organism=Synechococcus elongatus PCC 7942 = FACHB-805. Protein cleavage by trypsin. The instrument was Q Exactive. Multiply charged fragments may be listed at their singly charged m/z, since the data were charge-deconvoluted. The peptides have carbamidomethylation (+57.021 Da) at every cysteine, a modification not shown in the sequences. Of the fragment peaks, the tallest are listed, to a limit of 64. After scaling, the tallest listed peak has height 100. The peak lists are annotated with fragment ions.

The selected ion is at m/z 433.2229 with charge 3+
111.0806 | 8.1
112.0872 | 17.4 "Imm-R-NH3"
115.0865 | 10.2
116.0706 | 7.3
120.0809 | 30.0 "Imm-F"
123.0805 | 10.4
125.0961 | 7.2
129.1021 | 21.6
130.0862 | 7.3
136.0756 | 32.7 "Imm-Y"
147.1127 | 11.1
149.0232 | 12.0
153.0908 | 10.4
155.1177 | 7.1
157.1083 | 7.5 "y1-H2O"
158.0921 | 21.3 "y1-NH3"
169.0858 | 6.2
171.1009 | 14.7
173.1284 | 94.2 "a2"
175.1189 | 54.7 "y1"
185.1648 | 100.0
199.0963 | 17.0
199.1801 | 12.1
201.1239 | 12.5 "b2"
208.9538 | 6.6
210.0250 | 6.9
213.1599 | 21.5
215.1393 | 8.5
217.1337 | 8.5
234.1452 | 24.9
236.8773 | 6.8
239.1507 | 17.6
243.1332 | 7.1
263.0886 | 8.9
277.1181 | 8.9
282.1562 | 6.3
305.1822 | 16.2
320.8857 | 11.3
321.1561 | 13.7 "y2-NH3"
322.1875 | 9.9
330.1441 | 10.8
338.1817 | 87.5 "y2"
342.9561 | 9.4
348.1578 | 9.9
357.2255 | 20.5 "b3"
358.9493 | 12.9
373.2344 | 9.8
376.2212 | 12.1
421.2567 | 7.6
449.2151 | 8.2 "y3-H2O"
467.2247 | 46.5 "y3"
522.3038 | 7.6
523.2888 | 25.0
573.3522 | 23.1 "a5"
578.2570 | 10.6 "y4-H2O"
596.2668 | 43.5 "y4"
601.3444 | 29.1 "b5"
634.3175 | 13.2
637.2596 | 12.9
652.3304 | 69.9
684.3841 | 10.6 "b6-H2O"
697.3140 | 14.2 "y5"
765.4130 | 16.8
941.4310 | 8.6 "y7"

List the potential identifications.
TVRPFTEEYR
Match confidence: 0.99

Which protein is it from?
Adenosylhomocysteinase (ahcY, Q31QL9), residues 322 to 331; it is shared, with other genes numbering 1.

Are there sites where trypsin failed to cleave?
No.

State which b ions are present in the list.
b2, b3 and b5.

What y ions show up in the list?
y1, y2, y3, y4, y5 and y7.